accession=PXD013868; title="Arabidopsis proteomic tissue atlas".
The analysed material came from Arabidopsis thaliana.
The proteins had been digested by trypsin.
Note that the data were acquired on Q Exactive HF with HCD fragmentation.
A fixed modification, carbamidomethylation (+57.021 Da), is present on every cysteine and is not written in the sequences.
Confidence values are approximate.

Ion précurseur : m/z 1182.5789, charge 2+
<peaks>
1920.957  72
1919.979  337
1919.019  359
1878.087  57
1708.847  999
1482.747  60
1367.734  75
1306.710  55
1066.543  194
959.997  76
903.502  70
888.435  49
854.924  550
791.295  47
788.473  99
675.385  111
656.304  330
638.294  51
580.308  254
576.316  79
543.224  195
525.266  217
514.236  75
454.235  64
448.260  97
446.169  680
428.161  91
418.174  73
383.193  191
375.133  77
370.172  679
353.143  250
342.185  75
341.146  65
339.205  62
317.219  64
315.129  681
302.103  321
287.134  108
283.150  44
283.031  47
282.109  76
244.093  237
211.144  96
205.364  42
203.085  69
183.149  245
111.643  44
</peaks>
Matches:
  GADAMPIPEDSTLYDLVQMGIK - very strong
Modifications: none
Chemical formula: C103H166N24O35S2
Precursor neutral mass: 2363.143 Da
Order taken from the database: G1-D3, P8-E9, S11-L13, G20-K22
Assigned peaks: 1708.847: y15 | 315.129: b4 | 446.169: b5 | 854.924: y15 2+ | 1919.019: y17 | 656.304: b7 | 183.149: int(PI-CO) | 244.093: b3 | 543.224: b6 | 1066.543: y9 | 675.385: y6 | 287.134: a4 | 788.473: y7 | 448.260: y4 | 211.144: int(PI) | 428.161: b5-H2O | 576.316: y5 | 959.997: y17 2+ | 342.185: int(MPI) | 1367.734: y12 | 418.174: a5 | 903.502: y8 | 203.085: int(AM) | 317.219: y3 | 1482.747: y13 | 638.294: b7-H2O